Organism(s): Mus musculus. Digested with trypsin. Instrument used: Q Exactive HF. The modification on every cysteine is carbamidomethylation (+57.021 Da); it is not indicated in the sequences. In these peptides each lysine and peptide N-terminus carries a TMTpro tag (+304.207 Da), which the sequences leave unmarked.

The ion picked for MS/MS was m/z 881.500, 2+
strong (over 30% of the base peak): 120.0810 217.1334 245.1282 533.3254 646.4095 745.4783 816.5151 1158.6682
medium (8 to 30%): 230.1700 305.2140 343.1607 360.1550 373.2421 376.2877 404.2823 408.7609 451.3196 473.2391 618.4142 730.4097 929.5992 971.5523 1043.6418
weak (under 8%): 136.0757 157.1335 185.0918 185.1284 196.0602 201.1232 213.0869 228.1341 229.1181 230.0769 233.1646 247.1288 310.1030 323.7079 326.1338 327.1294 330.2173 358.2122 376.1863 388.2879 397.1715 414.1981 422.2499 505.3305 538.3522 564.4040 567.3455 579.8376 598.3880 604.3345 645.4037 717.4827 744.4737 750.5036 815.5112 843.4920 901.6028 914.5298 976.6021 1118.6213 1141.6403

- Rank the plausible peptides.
  VEIVAINDPFIDL (prob. 99%)

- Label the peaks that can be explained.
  [(120.0810, "Imm-F"), (157.1335, "int. AI-28"), (185.0918, "int. DP-28"), (185.1284, "int. AI"), (213.0869, "int. DP"), (217.1334, "int. PF-28"), (228.1341, "int. IN"), (229.1181, "y2-18"), (230.0769, "int. ND"), (245.1282, "int. PF"), (247.1288, "y2"), (305.2140, "intact tag"), (327.1294, "int. NDP"), (343.1607, "int. IND"), (358.2122, "int. PFI"), (360.1550, "int. DPF"), (376.1863, "int. FID"), (376.2877, "a1"), (404.2823, "b1"), (414.1981, "int. AIND"), (473.2391, "int. DPFI"), (505.3305, "a2"), (533.3254, "b2"), (604.3345, "y5"), (618.4142, "a3"), (646.4095, "b3"), (717.4827, "a4"), (745.4783, "b4"), (816.5151, "b5"), (901.6028, "a6"), (929.5992, "b6"), (1043.6418, "b7"), (1141.6403, "b8-17"), (1158.6682, "b8")]